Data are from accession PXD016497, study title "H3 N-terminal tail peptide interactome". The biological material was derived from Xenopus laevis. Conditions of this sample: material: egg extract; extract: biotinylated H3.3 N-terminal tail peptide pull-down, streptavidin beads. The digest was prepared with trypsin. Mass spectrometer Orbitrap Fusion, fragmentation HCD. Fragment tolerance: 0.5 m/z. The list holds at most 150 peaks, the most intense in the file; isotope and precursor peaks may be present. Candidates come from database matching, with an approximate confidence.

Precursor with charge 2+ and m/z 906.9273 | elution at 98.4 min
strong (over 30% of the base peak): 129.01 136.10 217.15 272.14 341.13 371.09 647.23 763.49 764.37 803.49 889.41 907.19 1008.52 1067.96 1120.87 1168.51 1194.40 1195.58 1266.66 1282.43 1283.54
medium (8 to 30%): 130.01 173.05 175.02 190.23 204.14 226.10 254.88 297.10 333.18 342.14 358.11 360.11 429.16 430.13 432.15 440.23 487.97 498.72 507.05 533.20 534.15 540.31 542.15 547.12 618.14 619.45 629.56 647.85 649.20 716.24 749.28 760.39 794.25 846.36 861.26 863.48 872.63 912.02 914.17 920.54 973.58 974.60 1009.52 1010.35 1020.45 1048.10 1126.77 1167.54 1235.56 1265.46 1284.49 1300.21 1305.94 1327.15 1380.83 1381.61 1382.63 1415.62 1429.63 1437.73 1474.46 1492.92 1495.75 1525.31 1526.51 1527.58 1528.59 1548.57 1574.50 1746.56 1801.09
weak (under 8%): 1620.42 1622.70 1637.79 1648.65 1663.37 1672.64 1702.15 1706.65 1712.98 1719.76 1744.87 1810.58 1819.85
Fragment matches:
204.14: y2
333.18: y3
533.20: y5
760.39: y7
889.41: y8
1020.45: y9
1167.54: y10
1282.43: y11
1429.63: y12
1526.51: y13
173.05: b2
129.01: y1-H2O
429.16: y4-NH3
1622.70: y14-H2O
1648.65: b15-H2O
1283.54: y11 isotope
Candidate sequences: {"ATNPFDFMENISLEGK": "99%"}
Calculated monoisotopic mass: 1811.8400 Da; Intensity explained: 18%; Bond coverage: 11 of 15; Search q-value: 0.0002; Source protein: ribonucleoside-diphosphate reductase (rrm2b.S, Q8AVY2); Taxon: Xenopus laevis; Precursor neutral mass: 1811.840 Da; Residues the ladder does not order: A1-T2, N10-I11, S12-L13, G15-K16